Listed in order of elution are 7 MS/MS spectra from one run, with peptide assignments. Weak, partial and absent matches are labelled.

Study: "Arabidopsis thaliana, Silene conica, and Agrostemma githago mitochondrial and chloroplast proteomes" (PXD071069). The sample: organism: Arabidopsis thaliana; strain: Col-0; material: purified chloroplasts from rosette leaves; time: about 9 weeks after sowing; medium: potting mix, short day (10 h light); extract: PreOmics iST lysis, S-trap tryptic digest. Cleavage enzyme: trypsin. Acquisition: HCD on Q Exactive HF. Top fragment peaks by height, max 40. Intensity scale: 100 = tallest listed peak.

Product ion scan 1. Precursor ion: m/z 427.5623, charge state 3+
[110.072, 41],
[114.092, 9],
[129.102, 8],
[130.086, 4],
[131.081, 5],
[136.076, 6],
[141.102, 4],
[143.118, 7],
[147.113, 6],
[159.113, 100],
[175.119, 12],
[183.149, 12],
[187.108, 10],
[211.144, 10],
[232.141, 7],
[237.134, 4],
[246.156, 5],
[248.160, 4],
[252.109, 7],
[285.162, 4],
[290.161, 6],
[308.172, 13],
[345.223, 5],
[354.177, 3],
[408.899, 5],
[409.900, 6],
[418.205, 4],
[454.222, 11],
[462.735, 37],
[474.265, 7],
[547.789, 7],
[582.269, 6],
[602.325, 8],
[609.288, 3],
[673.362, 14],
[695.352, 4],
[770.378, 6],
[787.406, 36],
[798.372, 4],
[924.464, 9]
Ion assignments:
175.119 y1 +R
246.156 y2 +A
345.223 y3 +V
474.265 y4 +E
602.325 y5 +Q
673.362 y6 +A
787.406 y7 +N
924.464 y8 +H
462.735 y8^2
547.789 y10^2 +AV
187.108 b2 +SV
770.378 y7-NH3
454.222 y8-NH3^2
159.113 a2
237.134 internal VH
252.109 internal HN
308.172 internal AVH
110.072 immonium H
Putative IDs:
1. SVAVHNAQEVAR [0.99]
Theoretical neutral mass: 1279.6633 Da; Bond coverage: 9 of 11; Stretches of unproven order: S1-V2, A3-V4

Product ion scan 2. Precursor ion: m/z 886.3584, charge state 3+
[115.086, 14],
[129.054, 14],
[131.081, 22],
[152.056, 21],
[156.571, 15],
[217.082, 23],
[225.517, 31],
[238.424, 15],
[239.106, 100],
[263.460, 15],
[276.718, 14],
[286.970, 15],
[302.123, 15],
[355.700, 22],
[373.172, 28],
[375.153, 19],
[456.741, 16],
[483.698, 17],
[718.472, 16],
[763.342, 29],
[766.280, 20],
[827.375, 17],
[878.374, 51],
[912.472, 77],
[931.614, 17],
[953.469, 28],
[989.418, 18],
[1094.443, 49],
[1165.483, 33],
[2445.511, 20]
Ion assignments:
763.342 y7
878.374 y8 +D
1094.443 y10 +SE
1165.483 y11 +A
375.153 b4
373.172 y3-H2O
989.418 y9-H2O
131.081 a2
Putative IDs:
1. SASESEDGDSVEANNASEDGDTVEDK [0.60]
2. other [0.40]

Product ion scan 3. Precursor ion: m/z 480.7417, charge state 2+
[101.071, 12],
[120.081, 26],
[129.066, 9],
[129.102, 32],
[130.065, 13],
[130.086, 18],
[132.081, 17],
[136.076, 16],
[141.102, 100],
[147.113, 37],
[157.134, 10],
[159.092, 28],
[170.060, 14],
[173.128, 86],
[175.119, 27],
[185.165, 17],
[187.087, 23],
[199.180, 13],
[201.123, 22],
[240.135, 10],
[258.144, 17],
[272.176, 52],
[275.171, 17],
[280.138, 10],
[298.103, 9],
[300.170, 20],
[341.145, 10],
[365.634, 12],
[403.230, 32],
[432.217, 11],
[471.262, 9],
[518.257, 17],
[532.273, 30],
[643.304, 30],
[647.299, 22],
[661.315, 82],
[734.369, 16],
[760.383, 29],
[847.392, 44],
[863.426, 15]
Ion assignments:
147.113 y1 +K
275.171 y2 +Q
403.230 y4 +GA
532.273 y5 +E
661.315 y6 +E
847.392 y7 +W
300.170 b2 +LW
129.102 y1-H2O
130.086 y1-NH3
258.144 y2-NH3
643.304 y6-H2O
272.176 a2
101.071 immonium Q
159.092 immonium W
Putative IDs:
1. LWEEGAQK [0.99]
Theoretical neutral mass: 959.4712 Da; Bond coverage: 6 of 7; Stretches of unproven order: G5-A6

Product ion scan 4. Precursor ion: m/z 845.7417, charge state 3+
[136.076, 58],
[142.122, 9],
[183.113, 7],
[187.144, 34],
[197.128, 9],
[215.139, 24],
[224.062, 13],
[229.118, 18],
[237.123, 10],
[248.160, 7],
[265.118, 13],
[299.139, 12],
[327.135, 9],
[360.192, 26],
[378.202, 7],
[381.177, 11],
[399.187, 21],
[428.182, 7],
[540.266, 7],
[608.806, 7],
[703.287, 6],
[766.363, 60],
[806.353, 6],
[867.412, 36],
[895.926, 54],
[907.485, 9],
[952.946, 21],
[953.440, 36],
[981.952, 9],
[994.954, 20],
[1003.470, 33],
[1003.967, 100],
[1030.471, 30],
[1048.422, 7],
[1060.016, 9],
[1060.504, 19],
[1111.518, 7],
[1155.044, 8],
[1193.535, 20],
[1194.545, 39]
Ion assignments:
608.806 y11^2
867.412 y16^2
895.926 y17^2 +G
952.946 y18^2 +N
1060.016 y20^2 +IT
229.118 b2 +LD
1003.470 b10
994.954 y19-NH3^2
399.187 b4-H2O
953.440 y18^2+i
Putative IDs:
1. LDSTITNGSNNTTGPMRPIESSSR [0.90]
Theoretical neutral mass: 2534.2031 Da; Bond coverage: 7 of 23; Stretches of unproven order: L1-D2, S3-T4, I5-T6, S9-N10, N11-T13, G14-R24

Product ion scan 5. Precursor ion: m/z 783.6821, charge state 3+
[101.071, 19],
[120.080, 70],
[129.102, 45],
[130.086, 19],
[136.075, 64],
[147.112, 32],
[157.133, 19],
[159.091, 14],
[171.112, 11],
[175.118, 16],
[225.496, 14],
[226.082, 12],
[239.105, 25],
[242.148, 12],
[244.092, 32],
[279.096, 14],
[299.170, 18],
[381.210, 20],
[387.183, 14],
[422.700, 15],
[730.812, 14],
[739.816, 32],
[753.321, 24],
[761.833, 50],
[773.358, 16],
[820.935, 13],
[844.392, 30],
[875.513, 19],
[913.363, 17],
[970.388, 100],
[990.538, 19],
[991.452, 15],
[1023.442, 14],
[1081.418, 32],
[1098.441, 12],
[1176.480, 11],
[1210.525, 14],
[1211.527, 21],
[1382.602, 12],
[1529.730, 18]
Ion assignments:
147.112 y1 +K
381.210 y3 +SF
913.363 y8
970.388 y9 +G
1098.441 y10 +Q
1211.527 y11 +L
753.321 y13^2 +FM(ox)
171.112 b2 +LG
299.170 b3 +Q
773.358 b8
844.392 b9 +A
991.452 b10 +F
129.102 y1-H2O
130.086 y1-NH3
1081.418 y10-NH3
242.148 internal LQ
101.071 immonium Q
120.080 immonium F
Putative IDs:
1. LGQAAM(ox)GQAFM(ox)LQGGDC(cam)AESFK [0.99]
Theoretical neutral mass: 2348.0235 Da; Bond coverage: 11 of 21; Stretches of unproven order: L1-G2, A4-Q8, G15-E19, S20-F21

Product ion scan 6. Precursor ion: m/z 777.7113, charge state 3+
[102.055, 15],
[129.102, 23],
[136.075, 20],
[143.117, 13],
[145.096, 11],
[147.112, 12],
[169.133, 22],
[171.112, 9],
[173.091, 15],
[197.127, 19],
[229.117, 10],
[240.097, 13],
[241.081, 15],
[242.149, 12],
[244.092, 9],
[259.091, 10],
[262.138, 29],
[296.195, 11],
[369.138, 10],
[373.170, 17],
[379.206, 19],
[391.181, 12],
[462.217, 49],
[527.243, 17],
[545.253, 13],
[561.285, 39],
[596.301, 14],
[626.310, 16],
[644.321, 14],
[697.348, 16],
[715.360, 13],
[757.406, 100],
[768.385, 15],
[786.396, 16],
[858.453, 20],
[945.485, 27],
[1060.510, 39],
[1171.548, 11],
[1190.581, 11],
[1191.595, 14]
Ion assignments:
147.112 y1 +K
262.138 y2 +D
391.181 y3 +E
462.217 y4 +A
561.285 y5 +V
757.406 y7 +PV
379.206 y7^2
858.453 y8 +T
945.485 y9 +S
1060.510 y10 +D
173.091 b2 +AT
545.253 b6
644.321 b7 +V
715.360 b8 +A
786.396 b9 +A
129.102 y1-H2O
373.170 y3-H2O
1171.548 y11-NH3
527.243 b6-H2O
626.310 b7-H2O
697.348 b8-H2O
768.385 b9-H2O
145.096 a2
143.117 internal VA-CO
169.133 internal PV-CO
171.112 internal VA
197.127 internal PV
229.117 internal VE
241.081 internal EE-H2O
242.149 internal VAA
244.092 internal QD
259.091 internal EE
296.195 internal PVV
102.055 immonium E
Putative IDs:
1. ATGTDVVAAVEEQDSTPVVAEDK [0.99]
Theoretical neutral mass: 2330.1125 Da; Bond coverage: 14 of 22; Stretches of unproven order: A1-T2, G3-V6, V10-Q13, P17-V18

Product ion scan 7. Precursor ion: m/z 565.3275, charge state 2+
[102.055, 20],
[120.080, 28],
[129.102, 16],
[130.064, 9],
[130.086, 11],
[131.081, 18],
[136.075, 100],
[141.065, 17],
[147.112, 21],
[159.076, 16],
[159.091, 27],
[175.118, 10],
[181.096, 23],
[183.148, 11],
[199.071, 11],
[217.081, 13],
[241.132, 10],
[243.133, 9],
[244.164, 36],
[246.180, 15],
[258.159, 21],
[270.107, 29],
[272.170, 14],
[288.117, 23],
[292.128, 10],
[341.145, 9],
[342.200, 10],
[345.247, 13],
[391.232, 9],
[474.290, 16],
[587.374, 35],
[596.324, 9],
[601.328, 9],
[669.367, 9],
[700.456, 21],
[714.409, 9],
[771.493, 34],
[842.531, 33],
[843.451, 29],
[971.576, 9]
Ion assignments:
147.112 y1 +K
246.180 y2 +V
345.247 y3 +V
474.290 y4 +E
587.374 y5 +L
700.456 y6 +I
771.493 y7 +A
842.531 y8 +A
971.576 y9 +E
159.076 b2 +AS
288.117 b3 +E
129.102 y1-H2O
130.086 y1-NH3
141.065 b2-H2O
270.107 b3-H2O
341.145 b4-H2O
131.081 a2
199.071 internal SE-H2O
217.081 internal SE
243.133 internal LE
342.200 internal LEV
102.055 immonium E
Putative IDs:
1. ASEAAILEVVK [0.99]
Theoretical neutral mass: 1128.6390 Da; Bond coverage: 9 of 10; Stretches of unproven order: A1-S2